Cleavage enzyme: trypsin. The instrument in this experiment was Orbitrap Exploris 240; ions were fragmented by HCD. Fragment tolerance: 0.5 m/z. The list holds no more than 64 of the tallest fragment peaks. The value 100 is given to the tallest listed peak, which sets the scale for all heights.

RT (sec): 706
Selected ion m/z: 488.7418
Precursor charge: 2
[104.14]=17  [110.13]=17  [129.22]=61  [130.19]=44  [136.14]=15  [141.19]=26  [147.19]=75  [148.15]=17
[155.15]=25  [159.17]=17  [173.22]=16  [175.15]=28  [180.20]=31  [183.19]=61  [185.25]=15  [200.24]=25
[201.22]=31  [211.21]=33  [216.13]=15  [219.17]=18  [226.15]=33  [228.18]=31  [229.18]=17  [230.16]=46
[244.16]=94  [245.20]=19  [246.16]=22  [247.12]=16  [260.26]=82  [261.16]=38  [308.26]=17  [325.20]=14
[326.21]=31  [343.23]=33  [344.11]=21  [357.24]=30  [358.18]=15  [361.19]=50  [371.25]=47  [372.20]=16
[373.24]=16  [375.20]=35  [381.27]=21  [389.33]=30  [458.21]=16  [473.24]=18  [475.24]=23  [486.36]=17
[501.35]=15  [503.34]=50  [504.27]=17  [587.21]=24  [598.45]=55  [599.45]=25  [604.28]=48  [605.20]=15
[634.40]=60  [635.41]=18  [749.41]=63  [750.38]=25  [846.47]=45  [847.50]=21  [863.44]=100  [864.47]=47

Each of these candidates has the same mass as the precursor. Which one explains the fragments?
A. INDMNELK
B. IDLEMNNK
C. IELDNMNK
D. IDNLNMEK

A

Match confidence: confident
Ions assigned: 147.19 is y1; 260.26 is y2; 389.33 is y3; 503.34 is y4; 634.40 is y5; 749.41 is y6; 375.20 is y6²⁺; 863.44 is y7; 228.18 is b2; 343.23 is b3; 129.22 is y1-H2O; 486.36 is y4-NH3; 211.21 is b2-NH3; 325.20 is b3-H2O; 326.21 is b3-NH3; 200.24 is a2; 104.14 is imm M; 504.27 is y4+i; 635.41 is y5+i; 750.38 is y6+i; 864.47 is y7+i